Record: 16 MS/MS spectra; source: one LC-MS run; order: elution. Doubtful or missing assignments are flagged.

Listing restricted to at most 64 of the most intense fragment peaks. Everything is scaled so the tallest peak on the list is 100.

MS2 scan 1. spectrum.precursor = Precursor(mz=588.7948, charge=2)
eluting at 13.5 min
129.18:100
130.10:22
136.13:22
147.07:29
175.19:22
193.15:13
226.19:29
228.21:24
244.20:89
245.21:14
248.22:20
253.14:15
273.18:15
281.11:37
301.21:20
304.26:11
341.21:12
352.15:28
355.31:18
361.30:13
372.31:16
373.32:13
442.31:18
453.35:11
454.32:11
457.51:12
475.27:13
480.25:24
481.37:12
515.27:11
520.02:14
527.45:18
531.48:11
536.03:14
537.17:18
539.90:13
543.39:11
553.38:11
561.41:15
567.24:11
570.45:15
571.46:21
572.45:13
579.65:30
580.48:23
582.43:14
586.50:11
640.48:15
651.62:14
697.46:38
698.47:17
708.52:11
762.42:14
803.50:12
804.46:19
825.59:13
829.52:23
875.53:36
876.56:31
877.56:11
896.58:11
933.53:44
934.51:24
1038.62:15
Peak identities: 129.18 [y1-H2O], 147.07 [y1], 226.19 [y2-H2O], 244.20 [y2], 253.14 [a2], 281.11 [b2], 352.15 [b3], 480.25 [b4], 537.17 [b5], 543.39 [y5], 579.65 [precursor-H2O²⁺], 640.48 [y6], 697.46 [y7], 698.47 [y7 isotope], 804.46 [b8], 825.59 [y8], 896.58 [y9], 933.53 [b9], 934.51 [b9 isotope]
Hits:
1. C(+39.99)HAKGPGIEPK	75%

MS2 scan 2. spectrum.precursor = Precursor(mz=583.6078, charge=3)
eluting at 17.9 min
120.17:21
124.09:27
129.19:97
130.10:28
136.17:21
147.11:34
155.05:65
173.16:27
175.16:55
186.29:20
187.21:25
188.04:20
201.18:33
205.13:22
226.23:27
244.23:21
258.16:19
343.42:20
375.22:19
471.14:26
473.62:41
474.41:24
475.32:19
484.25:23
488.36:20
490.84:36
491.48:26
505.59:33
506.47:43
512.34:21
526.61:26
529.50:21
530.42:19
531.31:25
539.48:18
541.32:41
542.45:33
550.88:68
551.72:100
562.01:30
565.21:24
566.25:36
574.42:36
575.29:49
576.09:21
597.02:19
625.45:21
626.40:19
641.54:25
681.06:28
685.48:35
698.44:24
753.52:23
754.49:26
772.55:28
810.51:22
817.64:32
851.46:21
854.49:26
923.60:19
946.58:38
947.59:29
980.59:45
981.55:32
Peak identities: 120.17 [Imm-F], 175.16 [y1], 205.13 [b2], 490.84 [y9²⁺], 526.61 [b10²⁺], 541.32 [y4], 641.54 [y12²⁺], 754.49 [y7], 772.55 [y14²⁺], 980.59 [y9], 981.55 [y9 isotope]
Hits:
1. GM(+15.99)FDAETPEGGVTHKR at M+1	90%
Modified residues: oxidation on M2 | Protein's organism: Exaiptasia diaphana

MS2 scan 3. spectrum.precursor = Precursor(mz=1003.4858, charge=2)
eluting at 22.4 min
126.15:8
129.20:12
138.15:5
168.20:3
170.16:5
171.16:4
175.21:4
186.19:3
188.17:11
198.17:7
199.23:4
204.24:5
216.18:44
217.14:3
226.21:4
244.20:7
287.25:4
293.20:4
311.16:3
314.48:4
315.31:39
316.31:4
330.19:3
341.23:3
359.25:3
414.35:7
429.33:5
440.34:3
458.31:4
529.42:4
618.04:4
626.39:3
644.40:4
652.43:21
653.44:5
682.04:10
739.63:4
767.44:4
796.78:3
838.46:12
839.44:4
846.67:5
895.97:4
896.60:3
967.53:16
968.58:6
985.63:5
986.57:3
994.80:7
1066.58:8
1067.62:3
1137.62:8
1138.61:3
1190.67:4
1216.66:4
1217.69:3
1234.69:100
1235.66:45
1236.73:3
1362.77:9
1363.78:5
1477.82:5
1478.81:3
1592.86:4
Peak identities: 175.21 [y1], 188.17 [a2], 198.17 [b2-H2O], 216.18 [b2], 244.20 [y2-H2O], 287.25 [a3], 315.31 [b3], 414.35 [b4], 529.42 [b5], 618.04 [y12²⁺], 626.39 [b6-H2O], 644.40 [b6], 652.43 [y6], 653.44 [y6 isotope], 682.04 [y13²⁺], 739.63 [y14²⁺], 767.44 [y7], 838.46 [y8], 839.44 [y8 isotope], 846.67 [y16²⁺], 967.53 [y9], 968.58 [y9 isotope], 1066.58 [y10], 1067.62 [y10 isotope], 1137.62 [y11], 1138.61 [y11 isotope], 1216.66 [y12-H2O], 1234.69 [y12], 1235.66 [y12 isotope], 1362.77 [y13], 1363.78 [y13 isotope], 1477.82 [y14], 1478.81 [y14 isotope], 1592.86 [y15]
Hits:
1. (+57.02)-SAVVDDKPAVEADSTTTSR	75%

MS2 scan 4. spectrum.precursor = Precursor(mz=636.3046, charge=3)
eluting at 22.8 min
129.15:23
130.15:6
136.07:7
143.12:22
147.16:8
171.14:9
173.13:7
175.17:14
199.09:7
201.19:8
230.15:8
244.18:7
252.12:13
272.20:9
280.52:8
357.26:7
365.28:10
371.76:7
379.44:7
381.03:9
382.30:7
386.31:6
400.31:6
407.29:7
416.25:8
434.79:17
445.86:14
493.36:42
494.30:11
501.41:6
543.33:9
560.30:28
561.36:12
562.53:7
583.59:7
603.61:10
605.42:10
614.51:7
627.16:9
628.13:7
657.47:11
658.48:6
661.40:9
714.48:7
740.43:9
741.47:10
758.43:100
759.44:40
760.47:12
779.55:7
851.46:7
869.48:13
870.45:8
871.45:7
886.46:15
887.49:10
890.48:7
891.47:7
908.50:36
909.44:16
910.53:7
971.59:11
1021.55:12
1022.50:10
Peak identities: 175.17 [y1], 252.12 [b2], 365.28 [b3], 445.86 [b8-H2O²⁺], 493.36 [b4], 494.30 [b4 isotope], 543.33 [y4-NH3], 560.30 [y4], 561.36 [y4 isotope], 661.40 [y5], 740.43 [y6-H2O], 741.47 [y6-NH3], 758.43 [y6], 759.44 [y6 isotope], 851.46 [b7], 869.48 [y7-NH3], 870.45 [y7-NH3 isotope], 886.46 [y7], 887.49 [y7 isotope], 890.48 [b8-H2O], 908.50 [b8], 909.44 [b8 isotope], 1021.55 [b9], 1022.50 [b9 isotope]
Hits:
1. (+57.02)-GHLQPC(+57.02)TGIQPTPQC(+57.02)R	45%
2. GH(+57.02)LQPC(+57.02)TGIQPTPQC(+57.02)R	30%

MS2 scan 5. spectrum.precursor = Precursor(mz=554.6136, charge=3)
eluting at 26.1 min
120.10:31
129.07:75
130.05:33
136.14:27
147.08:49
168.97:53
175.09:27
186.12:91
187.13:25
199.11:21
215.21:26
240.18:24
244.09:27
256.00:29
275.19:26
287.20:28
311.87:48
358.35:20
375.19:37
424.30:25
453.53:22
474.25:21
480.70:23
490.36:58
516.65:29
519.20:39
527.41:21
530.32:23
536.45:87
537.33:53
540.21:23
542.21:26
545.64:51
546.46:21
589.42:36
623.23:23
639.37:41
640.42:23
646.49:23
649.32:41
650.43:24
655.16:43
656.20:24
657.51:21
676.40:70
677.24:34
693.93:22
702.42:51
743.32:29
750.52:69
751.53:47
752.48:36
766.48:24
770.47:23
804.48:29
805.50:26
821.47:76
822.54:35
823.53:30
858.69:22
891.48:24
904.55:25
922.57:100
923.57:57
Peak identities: 175.09 [y1], 240.18 [b2-H2O], 358.35 [y3-NH3], 375.19 [y3], 490.36 [y4], 589.42 [y5], 639.37 [b5-H2O], 640.42 [b5-H2O isotope], 657.51 [b5], 676.40 [y6], 677.24 [y6 isotope], 702.42 [y12²⁺], 766.48 [y13²⁺], 770.47 [b6], 804.48 [y7], 891.48 [y8]
Hits:
1. EQNRELSQSVDSLR at M+1	99%
Modified residues: none | Protein's organism: Exaiptasia diaphana

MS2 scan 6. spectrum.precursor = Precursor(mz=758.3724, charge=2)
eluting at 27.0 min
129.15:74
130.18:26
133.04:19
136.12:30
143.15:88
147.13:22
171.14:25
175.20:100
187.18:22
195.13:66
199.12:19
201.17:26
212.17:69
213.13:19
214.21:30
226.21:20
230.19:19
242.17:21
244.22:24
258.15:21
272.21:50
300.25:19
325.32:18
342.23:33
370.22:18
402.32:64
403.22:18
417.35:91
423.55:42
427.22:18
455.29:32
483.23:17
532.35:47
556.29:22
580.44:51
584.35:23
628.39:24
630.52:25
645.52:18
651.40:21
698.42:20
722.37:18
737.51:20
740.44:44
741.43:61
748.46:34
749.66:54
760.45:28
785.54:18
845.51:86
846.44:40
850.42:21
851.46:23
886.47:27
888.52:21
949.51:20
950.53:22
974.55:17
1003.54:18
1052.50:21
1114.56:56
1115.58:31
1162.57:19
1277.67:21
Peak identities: 143.15 [a1], 171.14 [b1], 175.20 [y1], 214.21 [a2], 242.17 [b2], 402.32 [y3], 403.22 [y3 isotope], 580.44 [y9²⁺], 628.39 [b5], 630.52 [y5], 749.66 [precursor-H2O²⁺], 886.47 [b7], 888.52 [y7], 1003.54 [y8], 1114.56 [b9], 1115.58 [b9 isotope]
Hits:
1. (+57.02)-LADRDEEIDNLR	75%

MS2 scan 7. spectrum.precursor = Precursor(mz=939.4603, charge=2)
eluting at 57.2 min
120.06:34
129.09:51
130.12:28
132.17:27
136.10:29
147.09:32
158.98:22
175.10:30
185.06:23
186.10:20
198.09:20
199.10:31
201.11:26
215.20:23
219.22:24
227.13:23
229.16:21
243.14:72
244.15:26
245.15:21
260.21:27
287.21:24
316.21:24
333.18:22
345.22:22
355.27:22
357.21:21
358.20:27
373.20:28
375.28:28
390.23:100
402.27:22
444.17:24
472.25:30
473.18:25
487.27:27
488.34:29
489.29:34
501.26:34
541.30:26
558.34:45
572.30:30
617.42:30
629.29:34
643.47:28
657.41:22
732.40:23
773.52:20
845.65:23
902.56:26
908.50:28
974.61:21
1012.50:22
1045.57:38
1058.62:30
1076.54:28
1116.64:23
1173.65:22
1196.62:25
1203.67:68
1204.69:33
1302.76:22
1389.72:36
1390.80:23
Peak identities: no assignments
Hits: no peptide assigned

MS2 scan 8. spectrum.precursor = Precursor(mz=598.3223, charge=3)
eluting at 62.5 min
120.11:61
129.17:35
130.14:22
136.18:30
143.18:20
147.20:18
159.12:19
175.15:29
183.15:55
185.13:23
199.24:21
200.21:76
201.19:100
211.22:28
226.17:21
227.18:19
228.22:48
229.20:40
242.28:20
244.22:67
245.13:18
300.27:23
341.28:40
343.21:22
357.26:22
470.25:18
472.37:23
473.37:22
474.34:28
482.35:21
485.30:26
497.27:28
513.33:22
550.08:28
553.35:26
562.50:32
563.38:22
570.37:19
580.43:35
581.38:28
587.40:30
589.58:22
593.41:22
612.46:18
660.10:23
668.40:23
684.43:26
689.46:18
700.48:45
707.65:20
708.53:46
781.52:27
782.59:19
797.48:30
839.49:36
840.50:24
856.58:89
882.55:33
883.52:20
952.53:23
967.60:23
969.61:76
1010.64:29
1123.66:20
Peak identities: 175.15 [y1], 201.19 [a2], 211.22 [b2-H2O], 472.37 [b4], 482.35 [y3], 553.35 [b5-H2O or y9-H2O²⁺], 562.50 [y9²⁺], 668.40 [y5], 781.52 [y6], 882.55 [y7], 883.52 [y7 isotope], 1010.64 [y8], 1123.66 [y9]
Hits:
1. EVENVVLQTLEGH(+57.02)LR	55%
2. EVENVVLQTLE(+57.02)GHLR	20%

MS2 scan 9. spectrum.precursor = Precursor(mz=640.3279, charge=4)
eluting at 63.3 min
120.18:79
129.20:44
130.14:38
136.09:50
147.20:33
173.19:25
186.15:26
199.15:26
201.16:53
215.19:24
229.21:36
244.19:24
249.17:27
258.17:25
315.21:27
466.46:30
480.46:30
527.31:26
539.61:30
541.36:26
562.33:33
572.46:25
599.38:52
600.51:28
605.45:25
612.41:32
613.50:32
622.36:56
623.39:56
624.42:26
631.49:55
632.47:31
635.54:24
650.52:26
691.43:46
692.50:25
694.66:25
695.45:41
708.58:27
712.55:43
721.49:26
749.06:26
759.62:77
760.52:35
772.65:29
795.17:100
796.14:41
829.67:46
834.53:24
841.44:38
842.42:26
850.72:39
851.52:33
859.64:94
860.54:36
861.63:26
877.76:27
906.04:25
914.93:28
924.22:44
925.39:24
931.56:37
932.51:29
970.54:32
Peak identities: 129.20 [y1-H2O], 147.20 [y1], 186.15 [b1], 258.17 [y2-NH3], 562.33 [y5], 599.38 [b5], 650.52 [b11²⁺], 691.43 [y6], 692.50 [y6 isotope], 712.55 [b6], 759.62 [y13²⁺], 795.17 [y14²⁺], 841.44 [b7], 842.42 [b7 isotope], 859.64 [y15²⁺], 924.22 [y16²⁺], 970.54 [b8]
Hits:
1. (+57.02)-KVQGELEEAEERIEGLESSLQK	50%
2. KVQGE(+57.02)LEEAEERIEGLESSLQK	10%
3. K(+57.02)VQGELEEAEERIEGLESSLQK	5%

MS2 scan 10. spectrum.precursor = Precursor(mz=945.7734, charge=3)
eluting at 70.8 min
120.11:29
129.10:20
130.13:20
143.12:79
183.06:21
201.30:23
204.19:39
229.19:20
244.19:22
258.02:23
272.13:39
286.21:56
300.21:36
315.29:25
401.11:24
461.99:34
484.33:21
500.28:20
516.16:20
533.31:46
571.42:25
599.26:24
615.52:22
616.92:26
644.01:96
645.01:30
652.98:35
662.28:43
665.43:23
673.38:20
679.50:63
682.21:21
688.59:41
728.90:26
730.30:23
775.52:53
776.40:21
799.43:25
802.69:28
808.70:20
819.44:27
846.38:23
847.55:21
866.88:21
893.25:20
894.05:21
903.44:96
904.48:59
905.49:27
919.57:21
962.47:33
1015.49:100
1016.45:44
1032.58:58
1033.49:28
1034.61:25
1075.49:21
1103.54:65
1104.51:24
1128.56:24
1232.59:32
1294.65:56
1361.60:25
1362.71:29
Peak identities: 129.10 [y1-H2O], 204.19 [y2], 272.13 [a2], 300.21 [b2], 315.29 [y3-H2O], 533.31 [y5], 616.92 [y12²⁺], 652.98 [b10²⁺], 662.28 [y6], 688.59 [b11²⁺], 728.90 [b12-H2O²⁺], 775.52 [y7], 776.40 [y7 isotope], 802.69 [b13²⁺], 846.38 [y8], 866.88 [b14²⁺], 903.44 [y9], 904.48 [y9 isotope], 962.47 [b7], 1015.49 [y10-NH3], 1016.45 [y10-NH3 isotope], 1032.58 [y10], 1033.49 [y10 isotope], 1075.49 [b8], 1103.54 [y11], 1104.51 [y11 isotope], 1232.59 [y12], 1361.60 [y13 or y24²⁺]
Hits:
1. LE(+57.02)M(+15.99)EKEELQTAVEEAEGALEAEEGK	45%
2. (+57.02)-LEM(+15.99)EKEELQTAVEEAEGALEAEEGK	10%
3. LEM(+15.99)EKEE(+57.02)LQTAVEEAEGALEAEEGK	10%

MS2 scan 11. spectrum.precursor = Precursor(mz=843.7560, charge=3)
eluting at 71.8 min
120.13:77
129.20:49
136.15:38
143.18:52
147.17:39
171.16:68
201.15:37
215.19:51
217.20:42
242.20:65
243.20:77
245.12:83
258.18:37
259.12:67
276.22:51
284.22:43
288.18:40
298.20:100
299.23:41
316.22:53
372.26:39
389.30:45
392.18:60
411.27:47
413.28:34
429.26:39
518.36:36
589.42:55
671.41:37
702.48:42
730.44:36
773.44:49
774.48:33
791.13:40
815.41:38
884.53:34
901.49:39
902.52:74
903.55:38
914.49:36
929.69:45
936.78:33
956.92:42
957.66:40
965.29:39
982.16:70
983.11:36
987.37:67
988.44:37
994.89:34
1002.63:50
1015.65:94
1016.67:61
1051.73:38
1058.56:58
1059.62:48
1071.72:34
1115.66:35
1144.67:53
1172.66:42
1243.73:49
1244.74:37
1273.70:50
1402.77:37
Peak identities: 129.20 [y1-H2O], 147.17 [y1], 288.18 [a2], 316.22 [b2], 429.26 [b3], 936.78 [y18²⁺], 957.66 [b8], 987.37 [y19²⁺], 1002.63 [y9], 1115.66 [y10], 1243.73 [y12], 1244.74 [y12 isotope]
Hits:
1. (+57.02)-EELQTAVEEAEGALEAEEGKVLK	40%
2. EE(+57.02)LQTAVEEAEGALEAEEGKVLK	15%
3. E(+57.02)ELQTAVEEAEGALEAEEGKVLK	15%

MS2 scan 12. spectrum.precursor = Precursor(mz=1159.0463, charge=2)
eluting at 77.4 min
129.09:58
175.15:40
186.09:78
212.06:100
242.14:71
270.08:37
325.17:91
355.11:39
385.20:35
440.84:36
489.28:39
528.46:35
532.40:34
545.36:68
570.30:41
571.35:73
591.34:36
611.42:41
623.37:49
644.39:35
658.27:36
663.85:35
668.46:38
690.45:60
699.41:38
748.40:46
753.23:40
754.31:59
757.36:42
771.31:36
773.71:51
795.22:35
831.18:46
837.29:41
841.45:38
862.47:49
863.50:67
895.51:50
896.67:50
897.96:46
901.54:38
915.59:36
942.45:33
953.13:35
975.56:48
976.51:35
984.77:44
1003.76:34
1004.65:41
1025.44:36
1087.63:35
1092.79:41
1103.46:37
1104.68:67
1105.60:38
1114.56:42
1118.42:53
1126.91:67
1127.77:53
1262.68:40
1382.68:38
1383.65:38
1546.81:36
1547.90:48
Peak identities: 129.09 [y1-H2O], 186.09 [b2], 242.14 [y2-H2O], 658.27 [b6], 748.40 [y6], 754.31 [b7-NH3], 771.31 [b7], 895.51 [y7]
Hits:
1. ANFNPNLVC(+57.02)DFEFIM(+15.99)NNIK at M+1	45%

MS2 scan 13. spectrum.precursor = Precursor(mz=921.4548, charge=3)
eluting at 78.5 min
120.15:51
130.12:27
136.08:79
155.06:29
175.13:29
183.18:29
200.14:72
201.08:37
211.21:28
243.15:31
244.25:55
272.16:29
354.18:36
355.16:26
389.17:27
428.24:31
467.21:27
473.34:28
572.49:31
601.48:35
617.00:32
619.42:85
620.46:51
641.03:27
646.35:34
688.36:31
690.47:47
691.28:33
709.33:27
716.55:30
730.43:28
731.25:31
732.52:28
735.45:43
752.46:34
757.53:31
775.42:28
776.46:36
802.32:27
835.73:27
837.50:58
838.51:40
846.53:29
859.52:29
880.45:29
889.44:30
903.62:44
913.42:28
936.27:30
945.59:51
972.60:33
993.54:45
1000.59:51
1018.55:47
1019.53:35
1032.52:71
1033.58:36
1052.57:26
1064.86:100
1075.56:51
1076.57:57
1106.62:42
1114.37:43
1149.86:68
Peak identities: 120.15 [Imm-F], 130.12 [y1-NH3], 389.17 [y3 or b6²⁺], 473.34 [y8²⁺], 646.35 [y5], 775.42 [y6], 776.46 [b6], 945.59 [y8], 993.54 [y18²⁺], 1000.59 [b8-H2O], 1018.55 [b8], 1019.53 [b8 isotope], 1032.52 [y9], 1033.58 [y9 isotope], 1075.56 [b9]
Hits:
1. FEDDLRELGPISEDLSGIEEQLEK at M+1	80%

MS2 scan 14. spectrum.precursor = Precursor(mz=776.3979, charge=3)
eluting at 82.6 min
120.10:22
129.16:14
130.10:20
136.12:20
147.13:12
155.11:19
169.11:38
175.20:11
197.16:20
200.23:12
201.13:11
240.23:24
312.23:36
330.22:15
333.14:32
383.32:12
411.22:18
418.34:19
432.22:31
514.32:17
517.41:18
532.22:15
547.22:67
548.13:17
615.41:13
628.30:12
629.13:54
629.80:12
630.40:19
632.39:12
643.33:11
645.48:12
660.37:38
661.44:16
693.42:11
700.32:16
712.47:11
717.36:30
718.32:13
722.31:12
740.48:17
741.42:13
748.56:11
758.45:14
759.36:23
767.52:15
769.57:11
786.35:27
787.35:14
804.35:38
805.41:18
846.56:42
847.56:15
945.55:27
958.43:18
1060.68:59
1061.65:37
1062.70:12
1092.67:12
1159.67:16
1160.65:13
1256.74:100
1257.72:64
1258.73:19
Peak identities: 129.16 [y1-H2O], 130.10 [y1-NH3], 147.13 [y1], 333.14 [b2], 418.34 [y4], 432.22 [b3], 517.41 [y5], 547.22 [b4], 548.13 [b4 isotope], 629.13 [y12²⁺], 630.40 [y6], 660.37 [b5], 661.44 [b5 isotope], 717.36 [b6], 718.32 [b6 isotope], 786.35 [b7-H2O], 787.35 [b7-H2O isotope], 804.35 [b7], 805.41 [b7 isotope], 846.56 [y8], 847.56 [y8 isotope], 945.55 [y9], 958.43 [b9], 1060.68 [y10], 1061.65 [y10 isotope], 1159.67 [y11], 1160.65 [y11 isotope], 1256.74 [y12], 1257.72 [y12 isotope]
Hits:
1. (+57.02)-C(+57.02)DVDLGSPGIPVDVSELVGTLK	65%
2. C(+57.02)D(+57.02)VDLGSPGIPVDVSELVGTLK	10%

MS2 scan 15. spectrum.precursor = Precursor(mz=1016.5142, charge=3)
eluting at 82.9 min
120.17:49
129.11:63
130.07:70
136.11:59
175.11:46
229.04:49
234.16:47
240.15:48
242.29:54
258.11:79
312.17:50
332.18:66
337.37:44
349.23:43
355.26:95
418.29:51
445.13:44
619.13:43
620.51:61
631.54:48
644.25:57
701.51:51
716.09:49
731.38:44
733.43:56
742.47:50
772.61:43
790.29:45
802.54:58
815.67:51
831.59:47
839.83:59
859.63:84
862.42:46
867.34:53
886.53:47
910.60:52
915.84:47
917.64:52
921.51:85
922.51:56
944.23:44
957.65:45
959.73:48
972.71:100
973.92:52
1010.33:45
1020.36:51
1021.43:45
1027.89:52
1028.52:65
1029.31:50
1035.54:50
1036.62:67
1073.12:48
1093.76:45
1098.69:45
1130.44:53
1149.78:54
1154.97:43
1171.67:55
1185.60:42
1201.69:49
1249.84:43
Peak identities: 129.11 [y1-H2O], 234.16 [y2], 349.23 [y3], 418.29 [b5], 620.51 [y6], 733.43 [y7], 859.63 [y16²⁺], 862.42 [b9], 915.84 [y17²⁺], 921.51 [y9], 922.51 [y9 isotope], 972.71 [y18²⁺], 1010.33 [precursor-H2O³⁺], 1036.62 [y19²⁺], 1149.78 [y21²⁺], 1171.67 [y11], 1185.60 [y22²⁺], 1249.84 [y23²⁺]
Hits:
1. TSSAAMEALIQLISEENSHITSLSLADSK at M+1	99%
Modified residues: none

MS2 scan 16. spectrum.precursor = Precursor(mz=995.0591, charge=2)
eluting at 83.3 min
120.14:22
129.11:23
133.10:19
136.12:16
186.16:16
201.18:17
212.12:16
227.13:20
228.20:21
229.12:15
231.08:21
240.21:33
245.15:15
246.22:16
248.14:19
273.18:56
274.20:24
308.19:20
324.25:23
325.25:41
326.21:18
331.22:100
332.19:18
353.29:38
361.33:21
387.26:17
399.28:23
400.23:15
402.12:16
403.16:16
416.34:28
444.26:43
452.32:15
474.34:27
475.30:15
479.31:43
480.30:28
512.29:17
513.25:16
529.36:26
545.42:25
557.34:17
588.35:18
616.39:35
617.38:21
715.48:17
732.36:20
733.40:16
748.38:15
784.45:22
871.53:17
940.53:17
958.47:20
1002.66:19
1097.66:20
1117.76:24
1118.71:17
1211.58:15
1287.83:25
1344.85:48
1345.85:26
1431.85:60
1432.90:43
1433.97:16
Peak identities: 129.11 [y1-H2O], 248.14 [y2], 331.22 [b3], 361.33 [y3], 416.34 [a4], 444.26 [b4], 474.34 [y4], 529.36 [a5], 545.42 [y5], 557.34 [b5], 616.39 [y6], 715.48 [y7], 871.53 [b9], 1002.66 [y10], 1117.76 [y11], 1118.71 [y11 isotope], 1287.83 [y13], 1344.85 [y14], 1345.85 [y14 isotope], 1431.85 [y15], 1432.90 [y15 isotope]
Hits:
1. IGC(+57.02)LLSGGLDSSLVAALLTK at M+1	99%
Modified residues: carbamidomethylation on C3 | Protein's organism: Exaiptasia diaphana

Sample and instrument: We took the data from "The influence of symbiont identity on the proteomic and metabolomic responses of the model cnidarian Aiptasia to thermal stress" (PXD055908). Species: Exaiptasia diaphana. Sample conditions: material: host tissue fraction (symbionts removed). Digestion: trypsin. The instrument in this experiment was Orbitrap Fusion Lumos; ions were fragmented by HCD. Fragments were measured at unit resolution, so match them within 0.5 m/z.